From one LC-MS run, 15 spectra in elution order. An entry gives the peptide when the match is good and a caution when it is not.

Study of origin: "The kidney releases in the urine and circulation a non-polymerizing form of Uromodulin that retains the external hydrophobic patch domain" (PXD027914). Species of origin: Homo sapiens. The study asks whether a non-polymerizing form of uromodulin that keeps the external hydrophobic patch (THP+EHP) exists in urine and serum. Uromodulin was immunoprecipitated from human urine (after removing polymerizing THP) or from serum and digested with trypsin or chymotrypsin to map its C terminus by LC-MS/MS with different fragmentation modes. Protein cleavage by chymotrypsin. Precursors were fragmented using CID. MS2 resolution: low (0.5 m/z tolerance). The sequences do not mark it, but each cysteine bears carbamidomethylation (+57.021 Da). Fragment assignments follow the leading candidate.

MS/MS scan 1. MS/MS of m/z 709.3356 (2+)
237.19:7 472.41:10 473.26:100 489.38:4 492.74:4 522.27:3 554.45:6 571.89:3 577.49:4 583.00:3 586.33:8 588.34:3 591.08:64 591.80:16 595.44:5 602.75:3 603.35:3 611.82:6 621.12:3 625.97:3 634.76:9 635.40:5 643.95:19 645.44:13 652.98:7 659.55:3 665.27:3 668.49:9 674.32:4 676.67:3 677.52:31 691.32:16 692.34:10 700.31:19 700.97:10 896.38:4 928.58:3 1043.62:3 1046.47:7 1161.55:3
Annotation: y4 (522.27), y8 (1046.47), y9 (1161.55), y10 2+ (645.44), b7 (896.38), b8 (1043.62), b9 2+ (586.33), b10 2+ (643.95), b10-H2O 2+ (634.76), precursor-H2O 2+ (700.31)
Proposed sequence: KKN(+0.98)HEEEM(+15.99)KDL (confidence 0.98)
Elemental formula: C58H96N16O23S | Precursor error: +0.8 ppm | Organism: Homo sapiens

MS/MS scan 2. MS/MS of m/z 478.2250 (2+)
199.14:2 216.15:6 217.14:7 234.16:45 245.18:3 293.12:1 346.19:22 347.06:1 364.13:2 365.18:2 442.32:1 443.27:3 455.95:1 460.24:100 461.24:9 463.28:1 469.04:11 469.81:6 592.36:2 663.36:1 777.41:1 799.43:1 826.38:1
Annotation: y2 (293.12), y3 (364.13), b5 (592.36), b6 (663.36), b7 (777.41), y3-H2O (346.19), precursor-H2O 2+ (469.04)
Proposed sequence: QHQVVANC (confidence 0.90)
Elemental formula: C38H62N14O13S | Precursor error: +1.4 ppm | Organism: Homo sapiens | Peptide ends: one end was not made by the enzyme

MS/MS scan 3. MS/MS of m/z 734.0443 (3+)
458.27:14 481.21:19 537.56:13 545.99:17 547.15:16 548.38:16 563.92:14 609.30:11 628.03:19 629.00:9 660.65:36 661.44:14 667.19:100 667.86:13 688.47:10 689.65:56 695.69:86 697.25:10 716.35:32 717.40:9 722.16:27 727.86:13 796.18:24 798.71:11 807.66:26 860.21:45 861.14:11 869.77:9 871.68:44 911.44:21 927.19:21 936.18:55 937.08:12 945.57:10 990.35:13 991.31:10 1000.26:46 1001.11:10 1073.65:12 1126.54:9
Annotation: y4 (481.21), y5 (609.30), y8 (911.44), y10 (1126.54), y10 2+ (563.92), y11 2+ (628.03), y14 2+ (807.66), y15 2+ (871.68), y16 2+ (936.18), y17 2+ (1000.26), y17 3+ (667.19), b4 (458.27), b8 (945.57), b9 (1073.65), b9 2+ (537.56), b12 2+ (688.47), b14 2+ (796.18), b15 2+ (860.21), b17 2+ (990.35), b17 3+ (660.65), b18 3+ (689.65), precursor-H2O 3+ (727.86)
Proposed sequence: SIKEKETEKSQSSKKPYSD picked at isotope +1 (confidence 0.99)
Elemental formula: C93H155N25O36 | Organism: Homo sapiens

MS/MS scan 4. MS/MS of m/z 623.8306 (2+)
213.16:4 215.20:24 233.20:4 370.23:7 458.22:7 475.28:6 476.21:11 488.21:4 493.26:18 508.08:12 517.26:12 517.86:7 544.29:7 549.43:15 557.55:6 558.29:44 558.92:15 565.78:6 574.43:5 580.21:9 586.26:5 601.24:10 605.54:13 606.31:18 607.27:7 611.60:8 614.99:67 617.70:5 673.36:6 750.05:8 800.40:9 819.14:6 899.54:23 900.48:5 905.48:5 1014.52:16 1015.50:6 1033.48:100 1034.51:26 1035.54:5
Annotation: y2 (233.20), y9 (905.48), y10 2+ (517.86), b2 (213.16), b5 (557.55), b8 (800.40), b9 (899.54), b10 (1014.52), b10 2+ (508.08), y2-H2O (215.20), y5-H2O (544.29), y6-H2O (601.24), b11 2+ or y11-H2O 2+ (558.29), precursor-H2O 2+ (614.99), b9 isotope (900.48), b10 isotope (1015.50)
Proposed sequence: LVEKSAGDVDTL (confidence 0.99)
Elemental formula: C53H91N13O21 | Precursor error: +1.1 ppm | Organism: Homo sapiens | Peptide ends: one end was not made by the enzyme

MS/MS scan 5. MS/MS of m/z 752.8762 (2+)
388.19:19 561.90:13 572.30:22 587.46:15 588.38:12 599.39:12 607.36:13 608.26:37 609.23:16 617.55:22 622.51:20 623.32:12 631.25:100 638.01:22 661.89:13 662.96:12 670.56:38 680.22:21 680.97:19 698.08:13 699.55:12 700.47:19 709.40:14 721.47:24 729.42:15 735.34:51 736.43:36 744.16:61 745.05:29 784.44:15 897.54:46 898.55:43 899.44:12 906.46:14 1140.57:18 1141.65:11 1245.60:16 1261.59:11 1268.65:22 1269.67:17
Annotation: y6 (608.26), y7 (721.47), y9 (906.46), y12 2+ (638.01), b5 (599.39), b7 (784.44), b8 (897.54), b11 (1140.57), b12 (1268.65), b13 2+ or b6 (670.56), precursor-H2O 2+ (744.16), y6 isotope (609.23), b11 isotope (1141.65), b12 isotope (1269.67)
Proposed sequence: TEVIRANIGDAQAM(+15.99) (confidence 0.99)
Elemental formula: C61H105N19O23S | Precursor error: +1.8 ppm | Peptide ends: one end was not made by the enzyme

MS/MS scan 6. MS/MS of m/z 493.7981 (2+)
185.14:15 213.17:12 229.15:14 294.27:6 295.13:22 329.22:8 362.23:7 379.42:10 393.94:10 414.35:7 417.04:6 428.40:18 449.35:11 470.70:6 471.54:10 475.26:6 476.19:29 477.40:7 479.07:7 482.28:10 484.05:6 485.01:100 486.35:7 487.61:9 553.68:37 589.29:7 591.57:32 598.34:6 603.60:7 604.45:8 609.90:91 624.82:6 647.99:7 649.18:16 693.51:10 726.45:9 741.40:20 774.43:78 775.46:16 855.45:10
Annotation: y4 (476.19), y5 (589.29), y7 (774.43), b2 (213.17), b6 (598.34), b7 (726.45), b8 (855.45), b8 2+ (428.40), a2 (185.14), precursor-H2O 2+ (485.01), y7 isotope (775.46)
Proposed sequence: VIGKLSQEL (confidence 0.99)
Elemental formula: C44H79N11O14 | Precursor error: +0.9 ppm | Organism: Homo sapiens | Peptide ends: one end was not made by the enzyme

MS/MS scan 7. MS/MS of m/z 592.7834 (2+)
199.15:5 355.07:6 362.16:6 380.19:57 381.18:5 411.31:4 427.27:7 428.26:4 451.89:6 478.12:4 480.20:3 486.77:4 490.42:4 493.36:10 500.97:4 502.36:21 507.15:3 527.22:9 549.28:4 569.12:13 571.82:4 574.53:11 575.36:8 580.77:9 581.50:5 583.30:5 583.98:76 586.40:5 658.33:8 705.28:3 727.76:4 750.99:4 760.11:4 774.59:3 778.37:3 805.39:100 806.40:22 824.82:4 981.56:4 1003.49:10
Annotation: y3 (380.19), y4 (527.22), b6 (658.33), b7 (805.39), b9 (1003.49), b9 2+ (502.36), y3-H2O (362.16), b9-H2O 2+ (493.36), precursor-H2O 2+ (583.98), y3 isotope (381.18), b7 isotope (806.40)
Proposed sequence: GLDRESFPTY (confidence 0.90)
Elemental formula: C53H77N13O18 | Precursor error: +1.1 ppm | Organism: Homo sapiens | Peptide ends: one end was not made by the enzyme

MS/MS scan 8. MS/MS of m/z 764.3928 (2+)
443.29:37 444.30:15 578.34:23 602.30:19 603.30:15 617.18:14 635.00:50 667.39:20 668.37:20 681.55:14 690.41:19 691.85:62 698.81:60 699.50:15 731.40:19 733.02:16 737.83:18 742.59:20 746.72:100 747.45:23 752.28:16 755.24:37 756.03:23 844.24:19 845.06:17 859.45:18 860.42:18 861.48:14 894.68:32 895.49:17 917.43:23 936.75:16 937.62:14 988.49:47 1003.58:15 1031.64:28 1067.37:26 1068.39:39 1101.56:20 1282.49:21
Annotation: y5 (602.30), y6 (731.40), y8 (917.43), y9 (988.49), y10 (1101.56), b13 2+ or y13-H2O 2+ (698.81), precursor-H2O 2+ (755.24)
Proposed sequence: LQNAIADAEQRGEL (confidence 0.90)
Elemental formula: C63H106N20O24 | Precursor error: +1.4 ppm | Organism: Homo sapiens | Peptide ends: one end was not made by the enzyme

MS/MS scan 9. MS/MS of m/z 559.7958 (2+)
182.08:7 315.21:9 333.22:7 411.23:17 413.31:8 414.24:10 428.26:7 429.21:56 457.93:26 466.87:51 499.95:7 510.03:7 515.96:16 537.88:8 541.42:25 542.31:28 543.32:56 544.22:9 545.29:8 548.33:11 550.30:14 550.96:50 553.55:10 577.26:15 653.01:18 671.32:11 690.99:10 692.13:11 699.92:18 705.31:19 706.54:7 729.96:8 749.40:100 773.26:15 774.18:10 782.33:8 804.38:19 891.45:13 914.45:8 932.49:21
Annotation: y5 (577.26), y6 (705.31), y7 (804.38), y8 (932.49), y8 2+ (466.87), b3 (315.21), b4 (414.24), b5 (542.31), b9 2+ or y8-H2O 2+ (457.93), precursor-H2O 2+ (550.96)
Proposed sequence: SVQVKLGDSW (confidence 0.99)
Elemental formula: C50H79N13O16 | Precursor error: +0.2 ppm | Organism: Homo sapiens | Peptide ends: one end was not made by the enzyme

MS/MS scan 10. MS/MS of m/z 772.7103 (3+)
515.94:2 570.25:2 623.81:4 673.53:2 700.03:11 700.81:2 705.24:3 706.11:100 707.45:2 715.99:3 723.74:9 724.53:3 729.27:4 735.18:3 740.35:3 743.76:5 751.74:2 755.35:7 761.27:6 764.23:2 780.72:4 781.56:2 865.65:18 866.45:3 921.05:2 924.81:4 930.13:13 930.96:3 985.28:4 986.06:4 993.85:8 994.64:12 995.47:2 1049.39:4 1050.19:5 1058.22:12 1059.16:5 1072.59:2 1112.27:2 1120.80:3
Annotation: y7 (755.35), y11 2+ (623.81), y12 2+ (673.53), y13 2+ (723.74), y16 2+ (865.65), y17 2+ (930.13), y18 2+ (993.85), y19 2+ (1058.22), y19 3+ (706.11), b7-NH3 (740.35), y19-H2O 3+ or y19-NH3 3+ (700.03)
Proposed sequence: SNQQEGIITVTDM(+15.99)KGN(+0.98)NSHIL (confidence 0.50); SNQQEGIITVTDM(+15.99)KGNN(+0.98)SHIL (confidence 0.45)
Organism: Homo sapiens

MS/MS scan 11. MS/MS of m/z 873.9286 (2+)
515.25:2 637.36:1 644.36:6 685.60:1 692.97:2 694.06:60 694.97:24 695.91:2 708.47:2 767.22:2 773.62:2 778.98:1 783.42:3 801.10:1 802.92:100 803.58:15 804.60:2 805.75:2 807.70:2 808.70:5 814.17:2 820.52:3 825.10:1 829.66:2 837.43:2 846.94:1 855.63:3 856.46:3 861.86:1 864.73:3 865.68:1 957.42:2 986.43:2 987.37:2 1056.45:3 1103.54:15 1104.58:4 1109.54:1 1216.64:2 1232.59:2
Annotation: y11 or b11 (1103.54)
Proposed sequence: VCEAALPGSAFEPARAT (confidence 0.85)
Elemental formula: C75H119N21O25S | Precursor error: +1.1 ppm | Organism: Homo sapiens | Peptide ends: one end was not made by the enzyme

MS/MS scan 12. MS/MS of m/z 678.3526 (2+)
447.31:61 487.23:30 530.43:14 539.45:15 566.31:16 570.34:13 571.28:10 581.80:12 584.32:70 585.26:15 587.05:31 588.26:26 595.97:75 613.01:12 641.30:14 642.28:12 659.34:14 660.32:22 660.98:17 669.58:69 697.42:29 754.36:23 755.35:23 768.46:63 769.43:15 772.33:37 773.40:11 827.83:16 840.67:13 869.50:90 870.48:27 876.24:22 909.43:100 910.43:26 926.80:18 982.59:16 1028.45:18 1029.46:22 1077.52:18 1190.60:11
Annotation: y4 (447.31), y5 (584.32), y6 (697.42), y7 (768.46), y8 (869.50), y9 (982.59), b5 (487.23), b7 (659.34), b8 (772.33), b9 (909.43), b11 (1077.52), b11 2+ (539.45), b12 (1190.60), b12 2+ (595.97), y5-H2O (566.31), b6-H2O (570.34), b7-H2O (641.30), b8-H2O (754.36), precursor-H2O 2+ (669.58), y5 isotope (585.26), y7 isotope (769.43), b8 isotope (773.40), y8 isotope (870.48), b9 isotope (910.43)
Proposed sequence: GSN(+0.98)NLTALHPALF (confidence 0.50); GSNN(+0.98)LTALHPALF (confidence 0.45)
Organism: Homo sapiens

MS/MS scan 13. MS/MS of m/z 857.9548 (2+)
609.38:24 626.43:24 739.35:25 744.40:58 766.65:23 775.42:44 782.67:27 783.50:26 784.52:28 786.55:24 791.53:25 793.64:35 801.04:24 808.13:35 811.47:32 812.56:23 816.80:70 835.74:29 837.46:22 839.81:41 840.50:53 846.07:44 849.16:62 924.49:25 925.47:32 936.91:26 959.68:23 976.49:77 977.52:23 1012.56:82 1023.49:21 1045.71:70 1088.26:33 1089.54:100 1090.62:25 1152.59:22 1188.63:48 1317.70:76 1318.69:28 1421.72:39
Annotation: y8 (976.49), y9 (1089.54), y10 (1188.63), y11 (1317.70), y13 2+ (744.40), y14 2+ (801.04), b6 (626.43), b7 (739.35), b13 (1421.72), b14 2+ (775.42), b6-NH3 (609.38), b8-NH3 (837.46), precursor-H2O 2+ (849.16), y8 isotope (977.52), y9 isotope (1090.62), y11 isotope (1318.69)
Proposed sequence: NLGIEVIN(+0.98)TTDHLKF (confidence 0.70)

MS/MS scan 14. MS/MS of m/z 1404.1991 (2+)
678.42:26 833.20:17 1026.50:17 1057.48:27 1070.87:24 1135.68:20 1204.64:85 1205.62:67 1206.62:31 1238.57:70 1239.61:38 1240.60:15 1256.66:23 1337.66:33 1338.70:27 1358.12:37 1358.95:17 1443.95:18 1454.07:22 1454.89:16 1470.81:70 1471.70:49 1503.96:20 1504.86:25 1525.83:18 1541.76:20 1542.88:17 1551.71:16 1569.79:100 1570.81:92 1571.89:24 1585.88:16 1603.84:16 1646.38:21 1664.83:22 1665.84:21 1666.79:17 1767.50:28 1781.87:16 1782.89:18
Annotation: y8 (1026.50), y10 (1238.57), y11 (1337.66), y13 (1551.71), b13 (1256.66), b15 (1470.81), b16 (1569.79), b18 (1781.87), y10 isotope (1239.61), y11 isotope (1338.70), b15 isotope (1471.70), b16 isotope (1570.81), b18 isotope (1782.89)
Proposed sequence: GGRIGSEFPGAQVTIVPDKDDEPIFY (confidence 0.90)
Elemental formula: C127H191N31O41 | Precursor error: +0.8 ppm | Organism: Homo sapiens | Peptide ends: one end was not made by the enzyme

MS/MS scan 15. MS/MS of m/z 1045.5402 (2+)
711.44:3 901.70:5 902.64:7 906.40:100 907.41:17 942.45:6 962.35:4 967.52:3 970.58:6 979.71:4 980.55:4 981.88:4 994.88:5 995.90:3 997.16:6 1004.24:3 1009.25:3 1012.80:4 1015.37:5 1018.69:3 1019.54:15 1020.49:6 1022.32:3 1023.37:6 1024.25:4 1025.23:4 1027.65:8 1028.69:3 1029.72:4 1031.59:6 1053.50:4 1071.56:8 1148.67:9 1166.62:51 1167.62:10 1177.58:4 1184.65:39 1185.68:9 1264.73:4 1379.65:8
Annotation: y8 (906.40), y9 (1019.54), y11 (1177.58), y13 (1379.65), b7 (711.44), b10 (970.58), b11 (1071.56), b12 (1184.65), b11-H2O (1053.50), b12-H2O (1166.62), y8 isotope (907.41), y9 isotope (1020.49), b12 isotope (1185.68)
Proposed sequence: SLVIQAVDSGTIPLN(+0.98)STCTL (confidence 0.80)